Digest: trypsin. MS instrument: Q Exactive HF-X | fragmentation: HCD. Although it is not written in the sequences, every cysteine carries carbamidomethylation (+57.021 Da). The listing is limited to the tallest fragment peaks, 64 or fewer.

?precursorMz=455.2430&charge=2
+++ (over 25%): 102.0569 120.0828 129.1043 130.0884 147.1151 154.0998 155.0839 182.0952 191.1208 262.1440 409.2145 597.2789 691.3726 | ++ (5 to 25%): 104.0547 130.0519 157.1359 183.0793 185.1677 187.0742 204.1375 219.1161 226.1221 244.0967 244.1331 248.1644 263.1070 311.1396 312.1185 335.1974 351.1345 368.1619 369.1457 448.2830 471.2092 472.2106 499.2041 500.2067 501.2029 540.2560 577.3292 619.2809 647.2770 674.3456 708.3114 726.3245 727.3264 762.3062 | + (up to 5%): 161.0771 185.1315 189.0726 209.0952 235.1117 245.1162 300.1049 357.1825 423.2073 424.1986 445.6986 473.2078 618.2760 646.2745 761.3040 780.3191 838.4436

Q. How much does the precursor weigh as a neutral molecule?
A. With 1.00728 as the proton mass, (m/z − 1.00728) × 2 = 908.471 Da.

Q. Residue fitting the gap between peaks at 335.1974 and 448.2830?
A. Delta = 113.0856; match: leucine or isoleucine (L/I) (residue mass 113.0841).

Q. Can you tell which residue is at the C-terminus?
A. Lysine (K)

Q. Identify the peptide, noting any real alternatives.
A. AFNEISTK [0.99]

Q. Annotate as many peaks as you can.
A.
| m/z | ion |
|---|---|
| 102.0569 | E immonium |
| 120.0828 | F immonium |
| 129.1043 | y_1-H2O |
| 130.0884 | y_1-NH3 |
| 147.1151 | y_1 |
| 191.1208 | a_2 |
| 219.1161 | b_2 |
| 248.1644 | y_2 |
| 335.1974 | y_3 |
| 357.1825 | internal NEI |
| 448.2830 | y_4 |
| 577.3292 | y_5 |
| 674.3456 | y_6-NH3 |
| 691.3726 | y_6 |
| 838.4436 | y_7 |

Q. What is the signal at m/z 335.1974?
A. m/z 335.1974: y_3, the last 3 residues (STK), charge 1+.